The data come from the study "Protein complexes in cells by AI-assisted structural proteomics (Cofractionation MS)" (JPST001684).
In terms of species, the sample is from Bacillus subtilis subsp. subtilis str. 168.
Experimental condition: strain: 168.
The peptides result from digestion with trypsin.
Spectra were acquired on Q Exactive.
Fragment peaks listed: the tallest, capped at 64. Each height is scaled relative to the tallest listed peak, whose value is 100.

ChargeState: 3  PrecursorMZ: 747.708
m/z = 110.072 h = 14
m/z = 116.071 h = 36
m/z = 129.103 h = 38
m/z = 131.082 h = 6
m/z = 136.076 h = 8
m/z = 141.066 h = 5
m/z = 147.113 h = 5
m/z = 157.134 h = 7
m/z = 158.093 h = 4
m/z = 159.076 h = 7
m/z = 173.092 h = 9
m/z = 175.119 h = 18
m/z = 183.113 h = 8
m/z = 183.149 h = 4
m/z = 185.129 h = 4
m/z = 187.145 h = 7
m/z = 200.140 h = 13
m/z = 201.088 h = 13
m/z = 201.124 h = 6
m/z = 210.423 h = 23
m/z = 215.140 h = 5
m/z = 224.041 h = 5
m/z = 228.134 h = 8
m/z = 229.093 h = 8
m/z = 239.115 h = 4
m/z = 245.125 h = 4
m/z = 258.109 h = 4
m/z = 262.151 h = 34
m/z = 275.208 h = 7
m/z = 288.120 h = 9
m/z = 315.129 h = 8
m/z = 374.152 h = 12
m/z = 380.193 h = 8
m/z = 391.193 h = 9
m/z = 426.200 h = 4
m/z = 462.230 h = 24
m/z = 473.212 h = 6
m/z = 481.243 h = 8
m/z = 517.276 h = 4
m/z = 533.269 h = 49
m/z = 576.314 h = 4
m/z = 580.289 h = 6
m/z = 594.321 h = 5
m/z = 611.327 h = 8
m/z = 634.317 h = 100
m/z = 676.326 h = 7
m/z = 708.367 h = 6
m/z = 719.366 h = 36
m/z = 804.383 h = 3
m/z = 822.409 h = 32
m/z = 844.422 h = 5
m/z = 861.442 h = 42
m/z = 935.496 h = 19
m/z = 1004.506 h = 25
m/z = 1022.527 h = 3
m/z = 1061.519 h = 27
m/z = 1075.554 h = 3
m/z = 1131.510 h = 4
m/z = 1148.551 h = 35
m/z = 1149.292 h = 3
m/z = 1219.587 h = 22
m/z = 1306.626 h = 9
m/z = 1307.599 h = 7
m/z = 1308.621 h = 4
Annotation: 110.072 = H immonium; 131.082 = internal-SA-CO; 141.066 = internal-SA-H2O; 158.093 = y1-NH3; 159.076 = internal-SA; 173.092 = internal-TA; 175.119 = y1; 183.113 = internal-LS-H2O; 200.140 = internal-IN-CO; 201.088 = internal-GE(me); 201.124 = internal-LS; 215.140 = a2; 228.134 = internal-IN; 229.093 = internal-NN; 239.115 = internal-HT; 245.125 = y2-NH3; 258.109 = internal-E(me)N; 262.151 = y2; 288.120 = internal-SGE(me); 315.129 = internal-GE(me)N; 380.193 = b3; 391.193 = y3; 462.230 = y4; 481.243 = b4; 533.269 = y5; 576.314 = b5-H2O; 594.321 = b5; 634.317 = y6; 708.367 = b6; 822.409 = b7; 844.422 = y8-NH3; 861.442 = y8; 935.496 = b8; 1004.506 = y9; 1022.527 = b9; 1061.519 = y10; 1075.554 = b10-H2O; 1148.551 = y11; 1219.587 = y12; 1306.626 = y13
Candidate peptides:
  LEHTINNLSASGE(me)NLTAAESR (confidence 0.90)
Mods: methylation on E13
Molecular formula: C92H153N29O36
Theoretical neutral mass: 2240.1033 Da
Bond coverage: 17 of 20
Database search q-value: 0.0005
Protein: Flagellin (hag, P02968)
Organism: Bacillus subtilis
Residues the ladder does not order: L1-H3, N14-L15